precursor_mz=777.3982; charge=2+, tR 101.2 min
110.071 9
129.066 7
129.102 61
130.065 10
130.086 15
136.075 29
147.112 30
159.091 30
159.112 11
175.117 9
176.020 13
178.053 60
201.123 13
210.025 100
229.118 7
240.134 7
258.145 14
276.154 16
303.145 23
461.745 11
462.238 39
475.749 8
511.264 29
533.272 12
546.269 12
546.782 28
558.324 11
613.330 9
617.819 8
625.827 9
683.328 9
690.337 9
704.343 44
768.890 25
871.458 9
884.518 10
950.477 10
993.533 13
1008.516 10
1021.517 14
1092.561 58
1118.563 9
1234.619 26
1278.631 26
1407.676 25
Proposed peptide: YRPEHGPIAAWEK (0.99)
Formula: C72H104N20O19 | Precursor error: +2.0 ppm | Intensity explained: 66% | Bonds covered: 8 of 12 | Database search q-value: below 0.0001 | Residues whose order the peaks leave open: Y1-R2, P3-E4, G6-I8
Peak assignments:
  110.071 imm H
  129.102 y1-H2O
  130.086 y1-NH3
  136.075 imm Y
  147.112 y1
  159.091 imm W
  258.145 y2-H2O
  276.154 y2
  303.145 b2-NH3
  462.238 y3
  475.749 b8++
  511.264 b9++
  533.272 y4
  546.269 b4
  546.782 b10++
  617.819 y11++
  683.328 b5
  704.343 b12++
  768.890 parent-NH3++
  871.458 y8
  950.477 b8
  1008.516 y9
  1021.517 b9
  1092.561 b10
  1234.619 y11
  1278.631 b11
  1407.676 b12

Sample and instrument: Origin (species): Drosophila melanogaster. Sample details: material: whole larvae lysate; extract: anti-Myc immunoprecipitation. The digesting enzyme was trypsin. The spectra were recorded on Q Exactive.